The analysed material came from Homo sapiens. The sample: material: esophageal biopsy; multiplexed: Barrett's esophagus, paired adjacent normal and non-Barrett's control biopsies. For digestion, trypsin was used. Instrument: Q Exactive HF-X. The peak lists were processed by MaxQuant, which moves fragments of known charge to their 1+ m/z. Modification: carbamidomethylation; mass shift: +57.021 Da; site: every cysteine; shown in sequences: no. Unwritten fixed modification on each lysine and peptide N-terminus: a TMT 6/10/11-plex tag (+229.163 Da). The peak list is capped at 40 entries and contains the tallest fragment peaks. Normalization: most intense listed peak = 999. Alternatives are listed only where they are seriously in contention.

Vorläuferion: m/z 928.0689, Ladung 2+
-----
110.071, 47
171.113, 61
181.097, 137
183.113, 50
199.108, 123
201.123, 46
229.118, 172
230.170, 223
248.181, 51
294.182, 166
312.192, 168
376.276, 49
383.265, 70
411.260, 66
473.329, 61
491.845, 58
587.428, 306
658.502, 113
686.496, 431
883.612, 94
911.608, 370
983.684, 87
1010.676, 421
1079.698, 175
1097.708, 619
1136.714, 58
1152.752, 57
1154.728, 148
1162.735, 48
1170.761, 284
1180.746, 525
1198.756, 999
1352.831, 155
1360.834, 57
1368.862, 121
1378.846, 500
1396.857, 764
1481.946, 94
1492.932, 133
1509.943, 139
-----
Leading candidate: KVPQVSTPTLVEV (very strong, 99%)
Peptide ends: one end was not made by the enzyme
What each peak is: 1198.756 [b7+], 1396.857 [b9+], 1097.708 [b6+], 1180.746 [b7-H2O+], 1378.846 [b9-H2O+], 686.496 [b2+], 1010.676 [b5+], 911.608 [b4+], 587.428 [b1+], 1170.761 [a7+], 230.170 [cleaved tag], 1079.698 [b6-H2O+], 229.118 [y2-H2O+], 312.192 [internal PTL], 294.182 [internal PTL-H2O], 1509.943 [b10+], 181.097 [internal TP-H2O], 199.108 [internal TP], 1368.862 [a9+], 658.502 [a2+], 1481.946 [a10+], 883.612 [a4+], 411.260 [internal PTLV], 171.113 [internal TP-CO]